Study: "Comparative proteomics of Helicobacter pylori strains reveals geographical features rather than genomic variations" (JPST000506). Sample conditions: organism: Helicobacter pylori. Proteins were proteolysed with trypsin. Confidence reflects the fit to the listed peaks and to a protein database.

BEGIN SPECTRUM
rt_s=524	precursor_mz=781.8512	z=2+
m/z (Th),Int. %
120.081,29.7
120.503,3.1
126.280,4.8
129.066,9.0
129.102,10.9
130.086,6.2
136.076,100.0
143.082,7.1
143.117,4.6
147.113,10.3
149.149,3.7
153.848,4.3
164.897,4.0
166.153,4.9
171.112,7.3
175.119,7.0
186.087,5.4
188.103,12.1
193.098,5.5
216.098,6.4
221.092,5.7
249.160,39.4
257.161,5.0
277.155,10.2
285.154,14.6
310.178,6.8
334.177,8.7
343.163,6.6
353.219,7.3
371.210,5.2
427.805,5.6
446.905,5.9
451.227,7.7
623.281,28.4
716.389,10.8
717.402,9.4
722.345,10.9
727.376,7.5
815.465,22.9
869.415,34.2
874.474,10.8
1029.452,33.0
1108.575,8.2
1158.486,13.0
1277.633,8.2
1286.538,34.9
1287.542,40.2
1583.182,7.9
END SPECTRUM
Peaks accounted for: 175.119 [y1+]; 451.227 [y3+]; 623.281 [y5+]; 722.345 [y6+]; 869.415 [y7+]; 1029.452 [y8+]; 1158.486 [y9+]; 1286.538 [y11+]; 277.155 [b2+]; 334.177 [b3+]; 249.160 [a2+]; 129.066 [int GA]; 193.098 [int YG-CO]; 221.092 [int YG]; 120.081 [F immonium]; 136.076 [Y immonium]; 1287.542 [y11+ M+1]
Candidate: IYGAEC[Carbamidomethyl]FVGDFER
Conf.: 99%
Other candidates: n/a
PTMs: carbamidomethylation on C6; Elemental formula: C70H99N17O22S; Precursor mass error: +0.5 ppm; Bond coverage: 9 of 12; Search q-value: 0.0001; Order taken from the database: I1-Y2, G9-D10, F11-E12